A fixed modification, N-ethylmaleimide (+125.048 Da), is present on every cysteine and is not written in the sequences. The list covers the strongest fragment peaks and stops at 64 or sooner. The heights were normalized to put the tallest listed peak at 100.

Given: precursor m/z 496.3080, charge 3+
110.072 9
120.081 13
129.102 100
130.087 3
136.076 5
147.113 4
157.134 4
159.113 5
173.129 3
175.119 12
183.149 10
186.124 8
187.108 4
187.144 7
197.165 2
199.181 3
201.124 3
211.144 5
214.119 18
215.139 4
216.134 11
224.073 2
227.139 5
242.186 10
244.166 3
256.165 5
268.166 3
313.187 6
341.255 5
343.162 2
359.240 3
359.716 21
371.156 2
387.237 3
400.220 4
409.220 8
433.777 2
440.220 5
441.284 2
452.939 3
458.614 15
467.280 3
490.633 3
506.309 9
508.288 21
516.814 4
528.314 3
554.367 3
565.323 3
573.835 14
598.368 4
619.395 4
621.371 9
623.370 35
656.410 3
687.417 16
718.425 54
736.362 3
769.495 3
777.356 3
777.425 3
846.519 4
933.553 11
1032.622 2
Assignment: IKVNVSKPIVSFR 99%
Modifications: none | Molecular formula: C69H119N19O17 | Theoretical neutral mass: 1485.9031 Da | Mass error: -0.6 ppm | Matched intensity: 62% | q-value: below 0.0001 | Observed mass: 1485.902 Da
Peak annotations: {"120.081": "imm. F", "159.113": "internal-VS-CO", "175.119": "y1+", "183.149": "internal-PI-CO", "186.124": "internal-VN-CO", "187.108": "internal-VS", "211.144": "internal-PI", "214.119": "internal-VN", "216.134": "internal-SK", "242.186": "b2+", "313.187": "internal-VNV", "341.255": "b3+", "359.716": "y6++", "400.220": "internal-VNVS", "409.220": "y3+", "433.777": "b8++", "441.284": "internal-KVNV", "458.614": "y12+++", "467.280": "y8++", "490.633": "prec-NH3+++", "508.288": "y4+", "516.814": "y9++", "554.367": "b5+", "565.323": "y10-NH3++", "573.835": "y10++", "621.371": "y5+", "623.370": "y11++", "687.417": "y12++", "718.425": "y6+", "769.495": "b7+", "846.519": "y7+", "933.553": "y8+", "1032.622": "y9+"}

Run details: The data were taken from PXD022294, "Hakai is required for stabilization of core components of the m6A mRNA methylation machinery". The sample was sourced from Drosophila melanogaster. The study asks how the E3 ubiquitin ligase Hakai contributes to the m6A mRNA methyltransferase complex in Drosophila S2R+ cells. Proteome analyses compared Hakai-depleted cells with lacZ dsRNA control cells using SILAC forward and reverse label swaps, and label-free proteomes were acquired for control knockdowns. The sample: strain: S2R+; material: cells; genotype: control knockdown (lacZ dsRNA). Digestion: trypsin. MS instrument: Q Exactive Plus | fragmentation: HCD.